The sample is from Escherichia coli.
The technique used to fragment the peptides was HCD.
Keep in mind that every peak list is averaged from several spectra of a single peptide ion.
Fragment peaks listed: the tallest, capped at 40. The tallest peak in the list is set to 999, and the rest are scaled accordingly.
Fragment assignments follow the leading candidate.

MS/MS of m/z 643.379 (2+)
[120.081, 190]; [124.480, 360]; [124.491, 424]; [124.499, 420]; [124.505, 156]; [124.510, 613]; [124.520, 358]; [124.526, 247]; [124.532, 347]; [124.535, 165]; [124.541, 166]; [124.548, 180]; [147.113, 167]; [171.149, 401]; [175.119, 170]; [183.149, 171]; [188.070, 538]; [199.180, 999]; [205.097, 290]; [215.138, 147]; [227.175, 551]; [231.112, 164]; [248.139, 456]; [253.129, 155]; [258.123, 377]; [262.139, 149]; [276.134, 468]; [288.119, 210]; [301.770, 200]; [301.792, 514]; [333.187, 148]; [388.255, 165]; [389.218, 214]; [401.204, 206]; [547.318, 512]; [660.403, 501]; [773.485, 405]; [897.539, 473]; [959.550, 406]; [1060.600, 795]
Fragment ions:
- y_1+ +K, 147.113
- y_4+ +GLA, 388.255
- y_9+, 897.539
- b_2+ +QF, 276.134
- b_3+ +I, 389.218
- b_2-H2O+, 258.123
- a_2+, 248.139
- F immonium, 120.081
Proposed peptides:
- QFIPLAIDGLAK [0.90]
Chemical formula: C61H100N14O16 | Intensity explained: 18% | Taxon: Escherichia coli